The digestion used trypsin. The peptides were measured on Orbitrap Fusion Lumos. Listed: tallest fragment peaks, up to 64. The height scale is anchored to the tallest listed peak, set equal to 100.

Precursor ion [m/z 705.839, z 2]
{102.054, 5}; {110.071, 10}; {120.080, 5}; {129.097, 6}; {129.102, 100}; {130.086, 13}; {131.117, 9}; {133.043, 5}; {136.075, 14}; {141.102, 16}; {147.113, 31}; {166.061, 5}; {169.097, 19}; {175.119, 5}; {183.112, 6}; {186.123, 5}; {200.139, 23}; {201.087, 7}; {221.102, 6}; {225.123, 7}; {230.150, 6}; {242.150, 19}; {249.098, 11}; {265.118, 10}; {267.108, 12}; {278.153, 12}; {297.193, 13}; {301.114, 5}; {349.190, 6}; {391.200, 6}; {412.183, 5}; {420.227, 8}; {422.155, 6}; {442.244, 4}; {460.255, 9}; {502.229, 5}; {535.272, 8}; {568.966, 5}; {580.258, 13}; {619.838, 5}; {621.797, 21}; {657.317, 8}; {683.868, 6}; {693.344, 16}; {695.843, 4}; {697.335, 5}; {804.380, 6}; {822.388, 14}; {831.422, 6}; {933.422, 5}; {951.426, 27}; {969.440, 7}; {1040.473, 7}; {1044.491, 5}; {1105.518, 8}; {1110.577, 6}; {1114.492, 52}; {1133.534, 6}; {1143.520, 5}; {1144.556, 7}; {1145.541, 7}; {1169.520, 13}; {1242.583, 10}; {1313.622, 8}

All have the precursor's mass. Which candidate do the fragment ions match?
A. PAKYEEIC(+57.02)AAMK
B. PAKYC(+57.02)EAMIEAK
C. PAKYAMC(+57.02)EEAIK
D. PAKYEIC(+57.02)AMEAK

Selected: A, PAKYEEIC(+57.02)AAMK. Match counts for b and y ions: 18 for A, 10 for B, 10 for C and 11 for D.

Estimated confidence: confident, 99%
Explained peaks:
m/z 102.054: imm(E)
m/z 129.102: y(1)-H2O
m/z 130.086: y(1)-NH3
m/z 133.043: imm(C(cam))
m/z 136.075: imm(Y)
m/z 141.102: a(2)
m/z 147.113: y(1)
m/z 169.097: b(2)
m/z 200.139: int. AK
m/z 278.153: y(2)
m/z 297.193: b(3)
m/z 349.190: y(3)
m/z 420.227: y(4)
m/z 422.155: int. YEE
m/z 442.244: b(4)-H2O
m/z 460.255: b(4)
m/z 580.258: y(5)
m/z 621.797: y(10)²⁺
m/z 657.317: y(11)²⁺
m/z 693.344: y(6)
m/z 804.380: y(7)-H2O
m/z 822.388: y(7)
m/z 831.422: b(7)
m/z 933.422: y(8)-H2O
m/z 951.426: y(8)
m/z 1044.491: b(9)-H2O
m/z 1114.492: y(9)
m/z 1133.534: b(10)
m/z 1242.583: y(10)
m/z 1313.622: y(11)